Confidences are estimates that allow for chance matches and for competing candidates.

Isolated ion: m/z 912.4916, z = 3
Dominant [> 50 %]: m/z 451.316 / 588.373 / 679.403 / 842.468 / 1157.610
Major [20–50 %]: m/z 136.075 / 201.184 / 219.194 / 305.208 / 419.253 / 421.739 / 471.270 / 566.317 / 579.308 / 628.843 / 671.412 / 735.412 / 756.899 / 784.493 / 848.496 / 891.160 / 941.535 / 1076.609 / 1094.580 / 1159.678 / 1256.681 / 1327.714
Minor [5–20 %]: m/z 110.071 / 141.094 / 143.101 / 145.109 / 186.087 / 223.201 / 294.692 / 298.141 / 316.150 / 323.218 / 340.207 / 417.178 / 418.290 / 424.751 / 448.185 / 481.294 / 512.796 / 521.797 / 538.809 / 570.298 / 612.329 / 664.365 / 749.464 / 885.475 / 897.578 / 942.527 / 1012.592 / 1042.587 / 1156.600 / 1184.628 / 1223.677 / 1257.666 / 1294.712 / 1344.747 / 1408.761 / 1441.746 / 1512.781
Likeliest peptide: (itraq8)-NFLYVTDVANAFDIIM(ox)HK(itraq8) 0.99
Modifications: an iTRAQ 8-plex tag on the N-terminus, oxidation on M16 and an iTRAQ 8-plex tag on K18; Chemical formula: C112[13C]14H195N29[15N]2O34S; Monoisotopic mass: 2734.4614 Da; Intensity explained: 66%; Protein: NAD(P)-binding domain-containing protein (PHATRDRAFT_47152, B7G2N7); Residues: 298-315; Species: Phaeodactylum tricornutum
Marked peaks:
451.316,y(1)
588.373,y(2)
294.692,y(2)++
735.412,y(3)
848.496,y(4)
424.751,y(4)++
481.294,y(5)++
1076.609,y(6)
538.809,y(6)++
1223.677,y(7)
1294.712,y(8)
1408.761,y(9)
419.253,b(1)
566.317,b(2)
679.403,b(3)
842.468,b(4)
941.535,b(5)
1042.587,b(6)
1157.610,b(7)
1256.681,b(8)
1327.714,b(9)
1441.746,b(10)
1512.781,b(11)
671.412,y(3)-CH4SO
784.493,y(4)-CH4SO
897.578,y(5)-CH4SO
1159.678,y(7)-CH4SO
1344.747,y(9)-CH4SO
891.160,parent-CH4SO+++
186.087,int. AN
298.141,int. VTD-H2O
316.150,int. VTD
448.185,int. NAFD
110.071,Imm-H
136.075,Imm-Y

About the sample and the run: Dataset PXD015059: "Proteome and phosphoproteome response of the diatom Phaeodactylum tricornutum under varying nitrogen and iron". Derived from Phaeodactylum tricornutum. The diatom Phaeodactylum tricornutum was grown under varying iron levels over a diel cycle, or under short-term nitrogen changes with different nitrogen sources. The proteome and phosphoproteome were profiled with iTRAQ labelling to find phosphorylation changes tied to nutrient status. Recorded for this sample: material: cells. The digesting enzyme was trypsin. What were the spectra measured on? LTQ Orbitrap Velos.